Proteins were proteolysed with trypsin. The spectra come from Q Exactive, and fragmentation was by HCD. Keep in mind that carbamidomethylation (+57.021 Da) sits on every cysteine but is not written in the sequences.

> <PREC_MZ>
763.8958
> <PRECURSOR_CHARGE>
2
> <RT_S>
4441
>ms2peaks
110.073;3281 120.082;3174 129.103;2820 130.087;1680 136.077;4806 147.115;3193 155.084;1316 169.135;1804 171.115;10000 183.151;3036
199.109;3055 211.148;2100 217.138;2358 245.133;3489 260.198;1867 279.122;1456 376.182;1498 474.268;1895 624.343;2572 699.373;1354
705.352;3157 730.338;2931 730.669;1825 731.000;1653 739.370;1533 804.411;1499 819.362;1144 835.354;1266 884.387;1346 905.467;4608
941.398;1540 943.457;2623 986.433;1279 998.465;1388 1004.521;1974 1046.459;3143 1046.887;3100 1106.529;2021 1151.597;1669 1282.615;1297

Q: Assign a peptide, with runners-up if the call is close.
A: LMMFVTVSGSPTEK
Assignment confidence: confident, 99%

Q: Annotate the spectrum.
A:
  120.082 imm. F
  129.103 y1-H2O
  130.087 y1-NH3
  147.115 y1
  217.138 a2
  245.133 b2
  705.352 y7
  804.411 y8
  905.467 y9
  1004.521 y10
  1151.597 y11
  1282.615 y12

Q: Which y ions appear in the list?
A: y1, y7, y8, y9, y10, y11 and y12.